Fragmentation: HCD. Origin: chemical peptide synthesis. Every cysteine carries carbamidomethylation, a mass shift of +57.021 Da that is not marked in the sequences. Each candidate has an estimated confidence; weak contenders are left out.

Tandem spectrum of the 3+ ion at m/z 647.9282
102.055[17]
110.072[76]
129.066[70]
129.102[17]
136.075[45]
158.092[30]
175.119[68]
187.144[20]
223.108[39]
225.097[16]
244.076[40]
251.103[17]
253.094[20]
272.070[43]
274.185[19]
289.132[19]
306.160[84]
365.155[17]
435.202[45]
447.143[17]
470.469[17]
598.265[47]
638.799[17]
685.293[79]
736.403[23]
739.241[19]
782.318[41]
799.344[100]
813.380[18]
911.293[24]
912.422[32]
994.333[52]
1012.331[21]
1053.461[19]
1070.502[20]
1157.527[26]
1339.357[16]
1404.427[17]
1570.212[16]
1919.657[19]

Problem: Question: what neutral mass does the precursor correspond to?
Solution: 1940.763 Da, obtained as 3 × (m/z − 1.00728).

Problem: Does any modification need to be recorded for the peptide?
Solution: No, nothing to report.

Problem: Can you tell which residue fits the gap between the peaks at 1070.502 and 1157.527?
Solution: With a residue mass of 87.032, serine (S) matches the gap of 87.025.

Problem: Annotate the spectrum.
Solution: 175.119 y(1) +R; 306.160 y(2) +M; 435.202 y(3) +E; 598.265 y(4) +Y; 685.293 y(5) +S; 799.344 y(6) +N; 912.422 y(7) +L; 1070.502 y(9) +GT; 1157.527 y(10) +S; 158.092 y(1)-NH3; 289.132 y(2)-NH3; 782.318 y(6)-NH3; 1053.461 y(9)-NH3; 638.799 y(11)-H2O++; 272.070 b(2)-H2O; 911.293 b(8)-H2O; 1012.331 b(9)-H2O; 102.055 a(1); 223.108 SY-CO internal; 225.097 HS internal; 251.103 SY internal; 253.094 DH internal; 110.072 H immonium; 136.075 Y immonium

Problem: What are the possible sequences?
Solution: {"ECDQDHSGTLNSYEMR": "confident"}